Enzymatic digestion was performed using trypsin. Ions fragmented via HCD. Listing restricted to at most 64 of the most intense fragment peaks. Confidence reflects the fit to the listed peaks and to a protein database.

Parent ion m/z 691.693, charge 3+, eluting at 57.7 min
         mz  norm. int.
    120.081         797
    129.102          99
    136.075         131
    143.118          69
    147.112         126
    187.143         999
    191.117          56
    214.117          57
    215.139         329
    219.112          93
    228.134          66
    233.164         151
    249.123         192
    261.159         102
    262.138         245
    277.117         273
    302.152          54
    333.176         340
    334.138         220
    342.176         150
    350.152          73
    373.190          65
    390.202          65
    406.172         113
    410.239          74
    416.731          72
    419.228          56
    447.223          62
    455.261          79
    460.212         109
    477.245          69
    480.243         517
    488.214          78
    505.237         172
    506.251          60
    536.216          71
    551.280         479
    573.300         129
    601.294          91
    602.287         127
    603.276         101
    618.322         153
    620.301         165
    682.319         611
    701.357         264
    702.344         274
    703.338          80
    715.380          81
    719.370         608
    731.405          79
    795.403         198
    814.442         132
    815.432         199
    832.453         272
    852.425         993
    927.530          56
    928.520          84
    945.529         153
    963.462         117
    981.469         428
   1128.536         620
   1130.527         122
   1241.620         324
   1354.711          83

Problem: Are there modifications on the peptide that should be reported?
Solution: None.

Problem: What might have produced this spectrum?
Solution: TLYGANVIIFEGIMAFADK
Chance of being right: 99%
Close rivals: none

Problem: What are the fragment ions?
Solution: 120.081 (imm F), 129.102 (y1-H2O), 136.075 (imm Y), 147.112 (y1), 187.143 (a2), 191.117 (int. AF-CO), 214.117 (int. NV), 215.139 (b2), 219.112 (int. AF), 233.164 (int. IF-CO), 249.123 (int. FE-CO), 261.159 (int. IF), 262.138 (y2), 277.117 (int. FE), 302.152 (int. GIM), 333.176 (y3), 334.138 (int. FEG), 342.176 (int. GANV), 350.152 (int. MAF), 373.190 (int. GIMA), 390.202 (int. IFE), 406.172 (int. YGAN), 447.223 (int. IFEG), 480.243 (y4), 551.280 (y5), 602.287 (b6-H2O), 603.276 (b6-NH3), 620.301 (b6), 682.319 (y6), 701.357 (b7-H2O), 702.344 (b7-NH3), 719.370 (b7), 795.403 (y7), 814.442 (b8-H2O), 815.432 (b8-NH3), 832.453 (b8), 852.425 (y8), 927.530 (b9-H2O), 945.529 (b9), 963.462 (y9-H2O), 981.469 (y9), 1128.536 (y10), 1241.620 (y11), 1354.711 (y12)

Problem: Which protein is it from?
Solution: Uridine-cytidine kinase-like 1 (UCKL1, Q9NWZ5), residues 196 to 214.

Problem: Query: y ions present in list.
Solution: y1, y2, y3, y4, y5, y6, y7, y8, y9, y10, y11 and y12.

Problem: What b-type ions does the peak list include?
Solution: b2, b6, b7, b8 and b9.

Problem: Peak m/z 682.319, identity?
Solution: m/z 682.319: y6, the last 6 residues (MAFADK), charge 1+.